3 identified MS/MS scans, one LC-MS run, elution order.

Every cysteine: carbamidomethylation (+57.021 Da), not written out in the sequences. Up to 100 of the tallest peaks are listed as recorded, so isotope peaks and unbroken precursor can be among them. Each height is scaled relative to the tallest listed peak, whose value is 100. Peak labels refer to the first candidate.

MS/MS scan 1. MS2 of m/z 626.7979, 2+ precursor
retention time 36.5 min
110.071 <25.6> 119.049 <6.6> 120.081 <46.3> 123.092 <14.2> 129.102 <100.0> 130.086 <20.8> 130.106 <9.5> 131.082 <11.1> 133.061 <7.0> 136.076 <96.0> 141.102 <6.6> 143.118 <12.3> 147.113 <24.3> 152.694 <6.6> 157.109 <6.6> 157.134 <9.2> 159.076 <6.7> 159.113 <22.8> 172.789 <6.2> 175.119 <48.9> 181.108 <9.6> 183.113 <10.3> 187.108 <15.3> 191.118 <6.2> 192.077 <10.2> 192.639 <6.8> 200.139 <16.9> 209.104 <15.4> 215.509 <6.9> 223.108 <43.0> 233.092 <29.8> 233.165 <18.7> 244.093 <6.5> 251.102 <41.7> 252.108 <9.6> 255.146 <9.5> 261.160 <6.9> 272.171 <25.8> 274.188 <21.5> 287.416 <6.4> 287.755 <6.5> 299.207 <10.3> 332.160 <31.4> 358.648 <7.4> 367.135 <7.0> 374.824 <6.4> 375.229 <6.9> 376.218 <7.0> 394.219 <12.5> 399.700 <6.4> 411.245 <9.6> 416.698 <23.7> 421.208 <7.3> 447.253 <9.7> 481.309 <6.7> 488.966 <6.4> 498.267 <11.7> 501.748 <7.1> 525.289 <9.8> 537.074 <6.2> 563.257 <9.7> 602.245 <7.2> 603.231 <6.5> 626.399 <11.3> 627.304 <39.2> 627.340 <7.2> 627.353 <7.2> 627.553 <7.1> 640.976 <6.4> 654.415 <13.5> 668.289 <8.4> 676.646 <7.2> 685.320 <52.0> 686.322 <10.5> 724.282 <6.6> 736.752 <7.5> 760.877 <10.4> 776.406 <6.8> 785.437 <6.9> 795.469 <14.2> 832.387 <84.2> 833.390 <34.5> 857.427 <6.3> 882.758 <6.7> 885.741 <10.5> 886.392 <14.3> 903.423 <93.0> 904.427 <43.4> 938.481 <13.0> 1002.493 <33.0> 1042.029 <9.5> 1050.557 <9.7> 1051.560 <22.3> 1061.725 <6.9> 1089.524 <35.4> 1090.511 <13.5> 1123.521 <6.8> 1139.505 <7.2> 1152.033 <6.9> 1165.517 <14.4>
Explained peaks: 175.119 y1 +R | 274.188 y2 +V | 411.245 y3 +H | 525.289 y4 +N | 685.320 y5 +C | 832.387 y6 +F | 416.698 y6^2 | 903.423 y7 +A | 1002.493 y8 +V | 501.748 y8^2 | 1089.524 y9 +S | 251.102 b2 +YS | 421.208 b4 +VA | 157.109 y1-H2O | 394.219 y3-NH3 | 668.289 y5-NH3 | 886.392 y7-NH3 | 233.092 b2-H2O | 332.160 b3-H2O | 223.108 a2 | 159.113 internal SV-CO | 187.108 internal SV | 252.108 internal NH | 110.071 imm. H | 120.081 imm. F | 136.076 imm. Y | 686.322 y5 13C | 833.390 y6 13C | 904.427 y7 13C
Match: YSVAFCNHVR - 0.99

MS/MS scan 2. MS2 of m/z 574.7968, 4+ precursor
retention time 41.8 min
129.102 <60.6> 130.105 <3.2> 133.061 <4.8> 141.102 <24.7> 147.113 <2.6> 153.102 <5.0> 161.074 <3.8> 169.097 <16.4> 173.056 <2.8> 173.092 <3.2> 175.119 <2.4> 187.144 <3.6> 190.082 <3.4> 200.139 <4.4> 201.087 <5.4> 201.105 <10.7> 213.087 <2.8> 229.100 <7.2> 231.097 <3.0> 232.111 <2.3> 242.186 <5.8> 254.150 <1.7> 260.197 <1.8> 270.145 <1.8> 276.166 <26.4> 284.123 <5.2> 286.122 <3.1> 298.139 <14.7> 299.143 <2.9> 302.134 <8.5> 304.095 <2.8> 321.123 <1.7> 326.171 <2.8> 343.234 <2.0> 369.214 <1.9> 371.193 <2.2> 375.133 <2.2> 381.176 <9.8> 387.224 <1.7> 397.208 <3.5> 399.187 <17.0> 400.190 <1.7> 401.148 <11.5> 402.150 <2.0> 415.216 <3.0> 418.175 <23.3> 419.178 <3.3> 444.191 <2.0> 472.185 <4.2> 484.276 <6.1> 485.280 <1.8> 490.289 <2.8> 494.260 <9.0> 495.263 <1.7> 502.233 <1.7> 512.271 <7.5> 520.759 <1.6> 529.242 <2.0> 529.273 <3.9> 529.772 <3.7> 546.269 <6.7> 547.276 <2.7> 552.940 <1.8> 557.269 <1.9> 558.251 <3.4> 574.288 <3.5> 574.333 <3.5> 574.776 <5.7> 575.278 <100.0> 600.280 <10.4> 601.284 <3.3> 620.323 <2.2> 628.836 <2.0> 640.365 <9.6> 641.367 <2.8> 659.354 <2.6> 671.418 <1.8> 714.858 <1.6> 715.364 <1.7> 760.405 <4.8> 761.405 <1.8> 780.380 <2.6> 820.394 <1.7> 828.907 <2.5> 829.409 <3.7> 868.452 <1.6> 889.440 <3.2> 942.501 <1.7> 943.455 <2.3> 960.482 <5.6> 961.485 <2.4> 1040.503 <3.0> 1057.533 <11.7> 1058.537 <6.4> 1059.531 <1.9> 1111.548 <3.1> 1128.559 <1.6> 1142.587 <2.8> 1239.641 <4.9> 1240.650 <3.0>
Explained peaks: 133.061 y1 +N | 190.082 y2 +G | 321.123 y3 +M | 418.175 y4 +P | 546.269 y5 +K | 659.354 y6 +L | 760.405 y7 +T | 889.440 y8 +E | 960.482 y9 +A | 1057.533 y10 +P | 529.273 y10^2 | 628.836 y12^2 +AK | 714.858 y14^2 +GN(+0.98) | 780.380 y15^2 +M | 828.907 y16^2 +P | 552.940 y16^3 | 169.097 b2 +PA | 298.139 b3 +E | 399.187 b4 +T | 512.271 b5 +L | 640.365 b6 +K | 369.214 b7^2 +P | 868.452 b8 +M | 1040.503 b10 +GN(+0.98) | 520.759 b10^2 | 1111.548 b11 +A | 1239.641 b12 +K | 620.323 b12^2 | 173.056 y2-NH3 | 304.095 y3-NH3 | 401.148 y4-NH3 | 529.242 y5-NH3 | 943.455 y9-NH3 | 820.394 y16-NH3^2 | 381.176 b4-H2O | 494.260 b5-H2O | 141.102 a2 | 270.145 a3 | 371.193 a4 | 484.276 a5 | 173.092 internal AE-CO | 200.139 internal AK | 201.087 internal AE | 201.105 internal PM-CO | 213.087 internal ET-H2O | 229.100 internal PM | 231.097 internal ET | 242.186 internal LK | 284.123 internal AET-H2O | 286.122 internal PMG | 302.134 internal AET | 343.234 internal TLK | 375.133 internal MGN(+0.98)A | 415.216 internal AETL | 472.185 internal PMGN(+0.98)A | 600.280 internal PMGN(+0.98)AK | 299.143 b3 13C | 400.190 b4 13C | 402.150 y4-NH3 13C | 419.178 y4 13C | 485.280 a5 13C | 495.263 b5-H2O 13C | 529.772 y10^2 13C | 547.276 y5 13C | 601.284 internal PMGN(+0.98)AK 13C | 641.367 b6 13C | 715.364 y14^2 13C | 761.405 y7 13C | 829.409 y16^2 13C | 961.485 y9 13C | 1058.537 y10 13C | 1240.650 b12 13C
Match: PAETLKPMGN(+0.98)AKPAETLKPMGN - 0.99

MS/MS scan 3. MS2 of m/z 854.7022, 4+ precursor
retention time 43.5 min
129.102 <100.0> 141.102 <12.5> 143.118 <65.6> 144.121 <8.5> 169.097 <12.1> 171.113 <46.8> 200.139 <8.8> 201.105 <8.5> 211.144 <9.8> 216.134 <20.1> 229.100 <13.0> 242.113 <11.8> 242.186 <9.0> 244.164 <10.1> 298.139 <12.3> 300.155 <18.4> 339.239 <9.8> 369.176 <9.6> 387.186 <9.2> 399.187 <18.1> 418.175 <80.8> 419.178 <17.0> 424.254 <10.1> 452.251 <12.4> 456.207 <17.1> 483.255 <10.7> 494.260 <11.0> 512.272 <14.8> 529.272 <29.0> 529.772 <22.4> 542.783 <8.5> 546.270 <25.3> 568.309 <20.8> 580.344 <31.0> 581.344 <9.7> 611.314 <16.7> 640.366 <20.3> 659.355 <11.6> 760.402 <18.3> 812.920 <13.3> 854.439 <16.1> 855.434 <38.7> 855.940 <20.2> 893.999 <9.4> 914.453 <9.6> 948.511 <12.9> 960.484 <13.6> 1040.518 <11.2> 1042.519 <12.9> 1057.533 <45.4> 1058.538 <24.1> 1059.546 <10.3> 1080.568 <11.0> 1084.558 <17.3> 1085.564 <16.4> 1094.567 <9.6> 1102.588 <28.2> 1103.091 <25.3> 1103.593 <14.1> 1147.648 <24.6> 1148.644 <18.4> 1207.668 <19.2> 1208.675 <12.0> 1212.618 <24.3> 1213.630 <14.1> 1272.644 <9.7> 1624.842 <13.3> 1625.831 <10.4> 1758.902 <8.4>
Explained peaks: 418.175 y4 | 546.270 y5 +K | 659.355 y6 +L | 760.402 y7 +T | 960.484 y9 +AE | 1057.533 y10 +P | 529.272 y10^2 | 1624.842 y16 | 812.920 y16^2 | 1102.588 y22^2 | 171.113 b2 +AV | 300.155 b3 +E | 387.186 b4 +S | 1084.558 b11 | 542.783 b11^2 | 1212.618 b12 +Q | 1080.568 b22^2 | 369.176 b4-H2O | 456.207 b5-H2O | 143.118 a2 | 141.102 internal PA-CO | 169.097 internal PA | 200.139 internal AK | 201.105 internal PM-CO | 211.144 internal PL | 216.134 internal SK | 229.100 internal PM | 242.113 internal PSG | 242.186 internal LK | 298.139 internal PAE | 339.239 internal KPL | 399.187 internal PAET | 452.251 internal PSGPL | 483.255 internal PLSNA | 512.272 internal PAETL | 568.309 internal PVGN(+0.98)AK | 580.344 internal PSGPLK | 611.314 internal PLSNAQ | 640.366 internal PAETLK | 144.121 a2 13C | 419.178 y4 13C | 529.772 y10^2 13C | 581.344 internal PSGPLK 13C | 1058.538 y10 13C | 1059.546 y10 13C2 | 1085.564 b11 13C | 1103.091 y22^2 13C | 1103.593 y22^2 13C2 | 1213.630 b12 13C
Match: AVESSKPLSNAQPSGPLKPVGN(+0.98)AKPAETLKPMGN - 0.90

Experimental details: Sample species: Homo sapiens. The sample: clinical group: histologically normal; time: adult; material: urinary bladder; extract: basic reversed-phase peptide fractionation; method: basic reversed-phase fractionation, LTQ Orbitrap Elite; fraction: 10. Fragmentation used: HCD.